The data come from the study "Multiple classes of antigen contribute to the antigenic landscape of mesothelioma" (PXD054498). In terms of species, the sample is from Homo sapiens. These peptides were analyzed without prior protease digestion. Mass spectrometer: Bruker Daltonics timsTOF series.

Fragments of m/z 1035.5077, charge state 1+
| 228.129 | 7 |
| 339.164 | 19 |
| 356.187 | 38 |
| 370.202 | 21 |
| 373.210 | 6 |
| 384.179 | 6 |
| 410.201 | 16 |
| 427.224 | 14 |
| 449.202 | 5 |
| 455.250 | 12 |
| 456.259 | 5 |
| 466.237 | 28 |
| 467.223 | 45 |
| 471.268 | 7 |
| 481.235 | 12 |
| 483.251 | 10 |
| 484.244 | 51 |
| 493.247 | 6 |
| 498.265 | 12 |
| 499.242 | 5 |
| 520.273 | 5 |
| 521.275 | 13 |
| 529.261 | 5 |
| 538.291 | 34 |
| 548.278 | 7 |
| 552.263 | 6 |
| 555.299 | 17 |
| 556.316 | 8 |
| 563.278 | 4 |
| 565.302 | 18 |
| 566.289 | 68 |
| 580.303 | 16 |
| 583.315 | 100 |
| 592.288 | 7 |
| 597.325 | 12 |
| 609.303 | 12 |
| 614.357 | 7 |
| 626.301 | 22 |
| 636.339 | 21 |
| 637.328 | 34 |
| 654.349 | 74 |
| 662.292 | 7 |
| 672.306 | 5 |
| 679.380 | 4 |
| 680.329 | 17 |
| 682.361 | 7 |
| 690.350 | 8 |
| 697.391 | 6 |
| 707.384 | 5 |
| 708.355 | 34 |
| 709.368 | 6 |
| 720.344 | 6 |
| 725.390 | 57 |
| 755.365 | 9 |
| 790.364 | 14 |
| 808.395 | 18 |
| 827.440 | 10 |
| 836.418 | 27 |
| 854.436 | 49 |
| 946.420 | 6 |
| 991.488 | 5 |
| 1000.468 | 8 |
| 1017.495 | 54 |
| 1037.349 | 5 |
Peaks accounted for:
552.263 y5
680.329 y6 +Q
808.395 y7 +Q
228.129 b2 +QV
356.187 b3 +Q
484.244 b4 +Q
583.315 b5 +V
654.349 b6 +A
725.390 b7 +A
854.436 b8 +E
662.292 y6-H2O
790.364 y7-H2O
466.237 b4-H2O
467.223 b4-NH3
565.302 b5-H2O
566.289 b5-NH3
636.339 b6-H2O
637.328 b6-NH3
707.384 b7-H2O
708.355 b7-NH3
836.418 b8-H2O
456.259 a4
697.391 a7
1017.495 p-H2O
370.202 internal QVAA
427.224 internal QQVA
709.368 b7-NH3 isotope
Likeliest peptide: QVQQVAAEY
Probability correct: 0.99
Modifications: none | Molecular formula: C45H70N12O16 | Precursor mass error: -2.8 ppm | Intensity explained: 70% | Bonds covered: 7 of 8 | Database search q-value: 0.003 | From protein: Probable ATP-dependent RNA helicase DDX5 (DDX5, P17844) | Organism: Homo sapiens | Observed mass: 1034.500 Da